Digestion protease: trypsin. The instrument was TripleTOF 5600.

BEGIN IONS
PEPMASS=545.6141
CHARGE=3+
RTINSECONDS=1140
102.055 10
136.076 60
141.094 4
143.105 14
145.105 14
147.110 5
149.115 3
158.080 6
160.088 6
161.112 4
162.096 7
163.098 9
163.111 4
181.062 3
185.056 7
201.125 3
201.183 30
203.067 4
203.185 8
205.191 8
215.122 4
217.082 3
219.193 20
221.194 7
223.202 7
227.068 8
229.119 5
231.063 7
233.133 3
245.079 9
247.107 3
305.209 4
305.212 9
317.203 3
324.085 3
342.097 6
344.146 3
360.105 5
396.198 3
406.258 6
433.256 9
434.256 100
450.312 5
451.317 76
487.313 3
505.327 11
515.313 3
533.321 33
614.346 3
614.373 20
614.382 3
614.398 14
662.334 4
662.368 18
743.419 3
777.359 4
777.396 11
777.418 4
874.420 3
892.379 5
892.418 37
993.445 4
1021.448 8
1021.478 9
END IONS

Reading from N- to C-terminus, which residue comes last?
Lysine [K].

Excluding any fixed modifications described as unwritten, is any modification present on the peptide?
The answer is yes: an iTRAQ 8-plex tag on the N-terminus and an iTRAQ 8-plex tag on K8.

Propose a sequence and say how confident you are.
- [iTRAQ8plex]-EVEDDEYK[iTRAQ8plex] (99%)

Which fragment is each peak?
102.055 imm E | 136.076 imm Y | 201.125 internal VE-CO | 203.067 internal DD-CO | 229.119 internal VE | 231.063 internal DD | 305.212 intact tag | 344.146 internal VED | 360.105 internal EDD | 406.258 a1 | 434.256 b1 | 451.317 y1 | 505.327 a2 | 515.313 b2-H2O | 533.321 b2 | 614.382 y2 | 662.368 b3 | 743.419 y3 | 777.396 b4 | 874.420 b5-H2O | 892.418 b5 | 1021.448 b6

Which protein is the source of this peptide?
Histidine kinase/HSP90-like ATPase domain-containing protein (HSP90B1, A0ABI7Y6C6), residues 349 to 356.

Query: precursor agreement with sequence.
Calculated m/z 545.6172 implies an error of -5.6 ppm.

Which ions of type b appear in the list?
b1, b2, b3, b4, b5 and b6.